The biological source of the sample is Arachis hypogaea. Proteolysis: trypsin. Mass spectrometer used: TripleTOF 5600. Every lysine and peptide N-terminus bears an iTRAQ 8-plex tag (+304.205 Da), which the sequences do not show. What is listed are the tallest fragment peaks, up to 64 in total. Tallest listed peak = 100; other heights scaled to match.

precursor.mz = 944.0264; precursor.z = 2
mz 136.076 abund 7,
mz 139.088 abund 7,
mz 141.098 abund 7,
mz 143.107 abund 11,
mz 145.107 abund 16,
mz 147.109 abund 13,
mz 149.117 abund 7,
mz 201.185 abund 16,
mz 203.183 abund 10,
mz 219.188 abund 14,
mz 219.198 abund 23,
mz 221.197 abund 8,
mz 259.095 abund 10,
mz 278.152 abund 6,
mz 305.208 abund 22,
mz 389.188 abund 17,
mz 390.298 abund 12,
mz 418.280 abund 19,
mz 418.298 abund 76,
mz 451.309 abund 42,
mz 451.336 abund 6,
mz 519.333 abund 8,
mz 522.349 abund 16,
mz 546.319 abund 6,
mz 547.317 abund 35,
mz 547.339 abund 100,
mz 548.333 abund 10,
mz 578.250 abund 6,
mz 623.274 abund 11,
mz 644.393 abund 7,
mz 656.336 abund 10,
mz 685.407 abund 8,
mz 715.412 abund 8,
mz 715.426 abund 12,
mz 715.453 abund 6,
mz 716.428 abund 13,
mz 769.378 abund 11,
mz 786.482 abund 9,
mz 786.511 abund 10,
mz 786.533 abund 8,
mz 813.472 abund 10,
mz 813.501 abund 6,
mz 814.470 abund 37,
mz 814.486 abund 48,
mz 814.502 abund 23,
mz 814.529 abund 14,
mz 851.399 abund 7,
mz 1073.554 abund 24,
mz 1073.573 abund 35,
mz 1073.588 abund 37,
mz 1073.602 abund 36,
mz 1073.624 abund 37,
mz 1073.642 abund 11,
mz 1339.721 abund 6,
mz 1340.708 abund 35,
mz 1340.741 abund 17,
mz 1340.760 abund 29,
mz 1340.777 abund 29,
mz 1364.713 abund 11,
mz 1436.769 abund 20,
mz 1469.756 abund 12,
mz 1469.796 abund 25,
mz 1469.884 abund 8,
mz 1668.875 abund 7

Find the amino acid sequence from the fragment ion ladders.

The neutral mass is 1886.038 Da for the 2+ precursor at m/z 944.0264.

y-ion series, C-terminus onward, starting at 19.018 (water plus a proton):
y2 522.349: +503.331 = a gap that fits A + K(+304.21) (order open)
y3 685.407: +163.058 = Y
y4 813.472: +128.065 = Q
y6 1073.588: +260.116 = a gap that fits L/I + M(+15.99), or P + Y (order open)
y ion 1340.760: +267.172 = a stretch of undetermined residues
y ion 1469.796: +129.036 = E
From the end of the y ladder to the whole peptide (MH+): 417.25 = L/I with the terminal +304.21

From the N-terminus, the b series, with one proton (1.007) as its origin:
b1 418.298: +417.291 = L/I with the terminal +304.21
b2 547.339: +129.041 = E
b3 644.393: +97.054 = P
b4 715.426: +71.033 = A
b5 814.502: +99.076 = V
b ion 1436.769: +622.267 = a stretch of undetermined residues
From the end of the b ladder to the whole peptide (MH+, less water): 432.27 = K(+304.21)

b 1436.769 plus y 522.349 differs from the neutral mass plus two protons by 71.07 = A

Reading, N- to C-terminus: LEPAV[260.116]QYAK (unresolved stretches are given as masses). I and L are not distinguished.

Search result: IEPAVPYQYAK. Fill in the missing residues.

- PY: calculated 260.116, observed 260.116
Calculated mass 1886.076 Da; observed 1886.038 Da.

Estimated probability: 99%
Annotated peaks: y(2) (522.35); y(3) (685.41); y(4) (813.47); y(6) (1073.59); y(9) (1340.76); y(10) (1469.80); b(1) (418.30); b(2) (547.34); b(3) (644.39); b(4) (715.43); b(5) (814.50); b(10) (1436.77); a(1) (390.30); internal-PAVPYQ (656.34); imm(Y) (136.08)